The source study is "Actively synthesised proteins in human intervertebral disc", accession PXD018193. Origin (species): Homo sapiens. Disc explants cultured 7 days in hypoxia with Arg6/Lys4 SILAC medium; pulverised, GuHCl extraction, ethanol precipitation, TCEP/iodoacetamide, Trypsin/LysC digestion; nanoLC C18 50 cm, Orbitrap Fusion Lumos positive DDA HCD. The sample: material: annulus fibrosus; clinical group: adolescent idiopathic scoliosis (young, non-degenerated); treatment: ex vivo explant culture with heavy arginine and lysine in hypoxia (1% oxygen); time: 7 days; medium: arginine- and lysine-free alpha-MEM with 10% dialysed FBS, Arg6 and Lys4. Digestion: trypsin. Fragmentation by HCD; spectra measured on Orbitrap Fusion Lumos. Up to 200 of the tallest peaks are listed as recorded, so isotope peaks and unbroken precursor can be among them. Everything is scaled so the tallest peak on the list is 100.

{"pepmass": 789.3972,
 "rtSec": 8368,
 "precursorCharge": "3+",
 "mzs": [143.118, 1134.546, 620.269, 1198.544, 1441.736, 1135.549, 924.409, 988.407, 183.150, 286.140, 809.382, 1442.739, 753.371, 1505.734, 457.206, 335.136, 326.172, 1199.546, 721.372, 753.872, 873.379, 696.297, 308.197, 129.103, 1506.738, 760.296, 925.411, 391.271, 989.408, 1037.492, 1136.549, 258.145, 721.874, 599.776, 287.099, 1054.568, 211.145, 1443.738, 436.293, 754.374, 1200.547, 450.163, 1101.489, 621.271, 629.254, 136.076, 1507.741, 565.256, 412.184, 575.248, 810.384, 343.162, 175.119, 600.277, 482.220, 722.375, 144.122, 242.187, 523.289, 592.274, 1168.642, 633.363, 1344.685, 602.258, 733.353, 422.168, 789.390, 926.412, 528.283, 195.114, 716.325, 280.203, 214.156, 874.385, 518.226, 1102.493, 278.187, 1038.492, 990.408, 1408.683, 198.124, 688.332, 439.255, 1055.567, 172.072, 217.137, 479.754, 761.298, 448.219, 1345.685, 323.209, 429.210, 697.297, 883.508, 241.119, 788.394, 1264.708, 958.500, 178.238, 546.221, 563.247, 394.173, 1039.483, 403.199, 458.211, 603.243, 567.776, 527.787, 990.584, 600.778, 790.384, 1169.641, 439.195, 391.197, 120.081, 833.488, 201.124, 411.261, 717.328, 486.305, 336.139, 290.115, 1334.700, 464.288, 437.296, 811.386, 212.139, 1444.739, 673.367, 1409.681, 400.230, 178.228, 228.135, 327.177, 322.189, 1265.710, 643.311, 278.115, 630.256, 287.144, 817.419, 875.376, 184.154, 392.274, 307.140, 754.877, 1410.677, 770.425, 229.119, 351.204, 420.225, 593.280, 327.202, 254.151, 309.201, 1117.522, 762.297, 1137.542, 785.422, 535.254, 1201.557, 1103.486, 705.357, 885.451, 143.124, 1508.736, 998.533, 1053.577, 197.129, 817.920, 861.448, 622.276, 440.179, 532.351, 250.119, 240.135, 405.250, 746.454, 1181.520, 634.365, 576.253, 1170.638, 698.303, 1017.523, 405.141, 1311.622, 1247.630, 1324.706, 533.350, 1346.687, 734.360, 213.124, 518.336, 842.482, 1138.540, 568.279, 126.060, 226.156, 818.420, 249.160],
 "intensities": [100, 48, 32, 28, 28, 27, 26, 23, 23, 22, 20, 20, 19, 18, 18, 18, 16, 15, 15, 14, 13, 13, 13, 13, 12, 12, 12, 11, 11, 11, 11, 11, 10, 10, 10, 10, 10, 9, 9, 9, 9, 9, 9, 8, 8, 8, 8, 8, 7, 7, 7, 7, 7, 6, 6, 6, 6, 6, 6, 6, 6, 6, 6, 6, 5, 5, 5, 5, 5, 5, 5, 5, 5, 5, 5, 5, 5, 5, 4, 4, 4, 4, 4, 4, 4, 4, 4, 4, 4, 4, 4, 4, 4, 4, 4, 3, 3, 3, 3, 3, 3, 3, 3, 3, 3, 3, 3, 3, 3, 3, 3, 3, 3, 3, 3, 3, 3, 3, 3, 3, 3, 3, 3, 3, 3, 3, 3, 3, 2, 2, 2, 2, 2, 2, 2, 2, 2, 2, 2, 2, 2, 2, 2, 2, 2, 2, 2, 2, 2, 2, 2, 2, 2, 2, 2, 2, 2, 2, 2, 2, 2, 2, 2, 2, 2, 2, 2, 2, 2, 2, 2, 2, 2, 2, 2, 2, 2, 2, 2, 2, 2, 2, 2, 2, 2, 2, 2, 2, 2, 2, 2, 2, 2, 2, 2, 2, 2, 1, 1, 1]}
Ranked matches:
1) [+57.0215]-LDGNYLKPPIPLDLMM[+15.9949]C[+57.0215]FR	fair
2) LD[+57.0215]GNYLKPPIPLDLMM[+15.9949]C[+57.0215]FR	speculative
Ion assignments under the best match:
| m/z | ion |
|---|---|
| 120.08 | imm(F) |
| 136.08 | imm(Y) |
| 143.12 | a1+ |
| 144.12 | a1+ isotope |
| 172.07 | int(GN) |
| 175.12 | y1+ |
| 183.15 | int(PI-CO) |
| 184.15 | int(PI-CO) isotope |
| 195.11 | int(PP) |
| 201.12 | int(LD-CO) |
| 211.15 | int(PI) |
| 226.16 | int(KP) |
| 229.12 | int(LD) |
| 242.19 | int(LK) |
| 250.12 | int(NY-CO) |
| 258.15 | a2+ |
| 278.12 | int(NY) |
| 286.14 | b2+ |
| 287.10 | int(DGN) |
| 287.14 | b2+ isotope |
| 308.20 | int(PPI) |
| 309.20 | int(PPI) isotope |
| 322.19 | y2+ |
| 323.21 | int(KPP) |
| 326.17 | int(PLD) |
| 327.18 | int(PLD) isotope |
| 335.14 | int(GNY) |
| 336.14 | int(GNY) isotope |
| 343.16 | b3+ |
| 391.20 | int(NYL) |
| 405.25 | int(YLK) |
| 429.21 | a4+ |
| 436.29 | int(LKPP) |
| 437.30 | int(LKPP) isotope |
| 439.20 | b4-H2O+ |
| 439.26 | int(IPLD) |
| 440.18 | b4-NH3+ |
| 448.22 | int(GNYL) |
| 450.16 | int(DGNY) |
| 457.21 | b4+ |
| 458.21 | b4+ isotope |
| 479.75 | b8++ |
| 482.22 | y3+ |
| 518.34 | int(PPIPL) |
| 528.28 | b9++ |
| 565.26 | y4-CH4SO+ |
| 567.78 | y9-CH4SO++ |
| 568.28 | y9-CH4SO++ isotope |
| 592.27 | a5+ |
| 593.28 | a5+ isotope |
| 599.78 | y9++ |
| 600.28 | y9++ isotope |
| 600.78 | y9++ 2nd isotope |
| 602.26 | b5-H2O+ |
| 603.24 | b5-NH3+ |
| 620.27 | b5+ |
| 621.27 | b5+ isotope |
| 622.28 | b5+ 2nd isotope |
| 629.25 | y4+ |
| 630.26 | y4+ isotope |
| 633.36 | int(PPIPLD) |
| 634.37 | int(PPIPLD) isotope |
| 696.30 | y5-CH4SO+ |
| 697.30 | y5-CH4SO+ isotope |
| 698.30 | y5-CH4SO+ 2nd isotope |
| 705.36 | a6+ |
| 716.33 | b6-NH3+ |
| 717.33 | int(PLDLMM[+15.9949]) |
| 721.37 | y12-CH4SO++ |
| 721.87 | y12-CH4SO++ isotope |
| 722.38 | y12-CH4SO++ 2nd isotope |
| 733.35 | b6+ |
| 734.36 | b6+ isotope |
| 753.37 | y12++ |
| 753.87 | y12++ isotope |
| 754.37 | y12++ 2nd isotope |
| 754.88 | y12++ 3rd isotope |
| 760.30 | y5+ |
| 761.30 | y5+ isotope |
| 762.30 | y5+ 2nd isotope |
| 785.42 | y13-CH4SO++ |
| 809.38 | y6-CH4SO+ |
| 810.38 | y6-CH4SO+ isotope |
| 811.39 | y6-CH4SO+ 2nd isotope |
| 817.42 | y13++ |
| 817.92 | y13++ isotope |
| 818.42 | y13++ 2nd isotope |
| 861.45 | b7+ |
| 873.38 | y6+ |
| 874.39 | y6+ isotope |
| 924.41 | y7-CH4SO+ |
| 925.41 | y7-CH4SO+ isotope |
| 926.41 | y7-CH4SO+ 2nd isotope |
| 958.50 | b8+ |
| 988.41 | y7+ |
| 989.41 | y7+ isotope |
| 990.41 | y7+ 2nd isotope |
| 1037.49 | y8-CH4SO+ |
| 1038.49 | y8-CH4SO+ isotope |
| 1101.49 | y8+ |
| 1102.49 | y8+ isotope |
| 1134.55 | y9-CH4SO+ |
| 1135.55 | y9-CH4SO+ isotope |
| 1136.55 | y9-CH4SO+ 2nd isotope |
| 1168.64 | b10+ |
| 1169.64 | b10+ isotope |
| 1170.64 | b10+ 2nd isotope |
| 1181.52 | y9-NH3+ |
| 1198.54 | y9+ |
| 1199.55 | y9+ isotope |
| 1200.55 | y9+ 2nd isotope |
| 1201.56 | y9+ 3rd isotope |
| 1247.63 | y10-CH4SO+ |
| 1311.62 | y10+ |
| 1344.69 | y11-CH4SO+ |
| 1345.69 | y11-CH4SO+ isotope |
| 1346.69 | y11-CH4SO+ 2nd isotope |
| 1408.68 | y11+ |
| 1409.68 | y11+ isotope |
| 1410.68 | y11+ 2nd isotope |
| 1441.74 | y12-CH4SO+ |
| 1442.74 | y12-CH4SO+ isotope |
| 1443.74 | y12-CH4SO+ 2nd isotope |
| 1444.74 | y12-CH4SO+ 3rd isotope |
| 1505.73 | y12+ |
| 1506.74 | y12+ isotope |
| 1507.74 | y12+ 2nd isotope |
| 1508.74 | y12+ 3rd isotope |